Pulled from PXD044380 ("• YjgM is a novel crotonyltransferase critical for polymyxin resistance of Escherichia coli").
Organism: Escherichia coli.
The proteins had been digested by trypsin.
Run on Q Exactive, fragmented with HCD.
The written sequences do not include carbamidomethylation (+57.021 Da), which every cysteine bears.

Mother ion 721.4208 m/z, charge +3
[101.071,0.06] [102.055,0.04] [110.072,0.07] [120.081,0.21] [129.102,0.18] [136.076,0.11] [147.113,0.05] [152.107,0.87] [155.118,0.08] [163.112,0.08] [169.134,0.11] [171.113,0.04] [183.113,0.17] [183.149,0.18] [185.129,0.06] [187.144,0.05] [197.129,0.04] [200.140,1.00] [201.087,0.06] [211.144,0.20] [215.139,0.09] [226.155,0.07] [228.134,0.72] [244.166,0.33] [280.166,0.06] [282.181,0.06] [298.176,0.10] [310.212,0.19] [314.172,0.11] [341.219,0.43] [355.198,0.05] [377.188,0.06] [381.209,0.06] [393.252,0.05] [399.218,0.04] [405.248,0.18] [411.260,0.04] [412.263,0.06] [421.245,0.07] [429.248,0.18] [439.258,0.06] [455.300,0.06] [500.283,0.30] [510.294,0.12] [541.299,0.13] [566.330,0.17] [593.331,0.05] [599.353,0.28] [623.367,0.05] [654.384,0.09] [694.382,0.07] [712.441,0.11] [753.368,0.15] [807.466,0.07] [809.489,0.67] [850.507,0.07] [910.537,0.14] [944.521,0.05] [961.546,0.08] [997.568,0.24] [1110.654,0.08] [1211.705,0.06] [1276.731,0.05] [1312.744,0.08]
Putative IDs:
1. NLIAEIK(cr)TTLSTPLVAGQPK: 99%
Molecular formula: C98H168N24O30; Theoretical neutral mass: 2161.2358 Da; Measured neutral mass: 2161.241 Da; Stretches of unproven order: N1-L2, A4-E5, G17-Q18
What each peak is: Imm-Q 101.071; Imm-E 102.055; y1-18 129.102; y1 147.113; VA internal 171.113; PL-28 internal 183.149; IA internal 185.129; TL-28 internal 187.144; TL-18 internal 197.129; a2 200.140; AE internal 201.087; PL internal 211.144; TL internal 215.139; y2-18 226.155; b2 228.134; y2 244.166; K(cr)T-18 internal 280.166; K(cr)T internal 298.176; IK(cr) internal 310.212; IAE internal 314.172; b3 341.219; y3-17 355.198; IK(cr)T-18 internal 393.252; y8^2 405.248; IK(cr)T internal 411.260; EIK(cr)-18 internal 421.245; y4 429.248; EIK(cr) internal 439.258; y5 500.283; AEIK(cr) internal 510.294; b5 541.299; PLVAGQ internal 566.330; y6 599.353; b6 654.384; y7 712.441; y8 809.489; b7 850.507; y9 910.537; y10 997.568; y11 1110.654; y12 1211.705; y13 1312.744